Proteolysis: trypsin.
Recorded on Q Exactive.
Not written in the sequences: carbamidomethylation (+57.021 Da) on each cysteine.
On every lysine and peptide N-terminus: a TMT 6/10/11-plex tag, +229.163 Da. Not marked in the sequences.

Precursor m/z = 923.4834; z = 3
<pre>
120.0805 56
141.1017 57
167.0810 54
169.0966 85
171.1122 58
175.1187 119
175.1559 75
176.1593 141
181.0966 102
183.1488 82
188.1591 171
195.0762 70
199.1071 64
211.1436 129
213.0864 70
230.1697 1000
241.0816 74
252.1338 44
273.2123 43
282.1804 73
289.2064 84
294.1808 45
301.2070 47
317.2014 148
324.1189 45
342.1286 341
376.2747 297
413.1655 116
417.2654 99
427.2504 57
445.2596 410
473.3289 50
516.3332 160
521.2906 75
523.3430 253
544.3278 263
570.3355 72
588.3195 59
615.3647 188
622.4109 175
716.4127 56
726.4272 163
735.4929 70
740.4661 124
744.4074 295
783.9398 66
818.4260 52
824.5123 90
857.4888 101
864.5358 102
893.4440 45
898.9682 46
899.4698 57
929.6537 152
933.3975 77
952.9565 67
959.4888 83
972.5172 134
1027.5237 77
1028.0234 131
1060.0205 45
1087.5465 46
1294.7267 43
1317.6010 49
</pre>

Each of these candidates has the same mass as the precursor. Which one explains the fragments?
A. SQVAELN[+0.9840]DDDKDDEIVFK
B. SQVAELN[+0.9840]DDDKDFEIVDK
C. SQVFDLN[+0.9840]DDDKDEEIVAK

Answer A: SQVAELN[+0.9840]DDDKDDEIVFK. How many b and y ions does each candidate match? 18 for A, 13 for B and 4 for C.

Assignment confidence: 0.99
Explained peaks:
376.27	y1
523.34	y2
622.41	y3
735.49	y4
864.54	y5
726.43	y8++
783.94	y9++
898.97	y11++
317.20	b1
445.26	b2
544.33	b3
615.36	b4
744.41	b5
857.49	b6
972.52	b7
1087.55	b8
1317.60	b10
952.96	b13++
427.25	b2-H2O
289.21	a1
417.27	a2
516.33	a3
716.41	a5
171.11	VA internal
588.32	DDK internal
120.08	immonium F
230.17	whole tag
899.47	y11++ iso1